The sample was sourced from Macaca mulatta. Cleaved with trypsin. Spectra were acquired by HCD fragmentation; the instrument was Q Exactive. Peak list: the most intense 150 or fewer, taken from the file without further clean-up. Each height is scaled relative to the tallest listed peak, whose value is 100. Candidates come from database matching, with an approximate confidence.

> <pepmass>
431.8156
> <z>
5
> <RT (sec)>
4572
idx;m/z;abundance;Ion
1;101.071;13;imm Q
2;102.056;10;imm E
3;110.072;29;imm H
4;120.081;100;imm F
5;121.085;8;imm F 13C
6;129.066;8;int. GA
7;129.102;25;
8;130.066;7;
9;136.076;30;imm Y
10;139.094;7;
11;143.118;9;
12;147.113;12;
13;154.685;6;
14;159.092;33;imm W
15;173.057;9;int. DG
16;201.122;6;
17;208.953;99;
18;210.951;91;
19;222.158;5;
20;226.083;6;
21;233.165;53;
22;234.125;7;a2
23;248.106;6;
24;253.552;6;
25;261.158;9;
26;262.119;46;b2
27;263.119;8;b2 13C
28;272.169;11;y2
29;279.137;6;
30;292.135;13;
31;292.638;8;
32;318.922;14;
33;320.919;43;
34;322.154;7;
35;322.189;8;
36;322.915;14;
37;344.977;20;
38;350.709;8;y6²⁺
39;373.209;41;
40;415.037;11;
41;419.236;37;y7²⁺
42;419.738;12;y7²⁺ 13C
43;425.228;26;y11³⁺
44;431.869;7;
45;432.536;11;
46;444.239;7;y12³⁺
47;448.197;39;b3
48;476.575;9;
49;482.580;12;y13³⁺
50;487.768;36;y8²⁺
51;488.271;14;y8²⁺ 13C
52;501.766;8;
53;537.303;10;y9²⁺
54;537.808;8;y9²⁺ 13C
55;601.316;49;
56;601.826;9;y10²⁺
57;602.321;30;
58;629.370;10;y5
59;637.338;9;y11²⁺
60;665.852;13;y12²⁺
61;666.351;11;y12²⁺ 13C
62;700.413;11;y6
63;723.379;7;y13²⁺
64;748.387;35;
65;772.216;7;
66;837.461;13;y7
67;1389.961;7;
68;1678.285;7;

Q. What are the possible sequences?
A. FNWYVDGAEVHHAQTKPR [near certain, 98%]

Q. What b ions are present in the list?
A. b2 and b3.

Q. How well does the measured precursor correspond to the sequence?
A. Using the theoretical m/z of 431.8152, one obtains an error of +1.0 ppm.

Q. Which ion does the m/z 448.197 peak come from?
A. For m/z 448.197, the assignment is b3: the first 3 residues (FNW), charge 1+.

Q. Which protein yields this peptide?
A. Ig-like domain-containing protein (A0A5F8AQ60), residues 238 to 255; the same sequence is also encoded elsewhere (other genes: 2).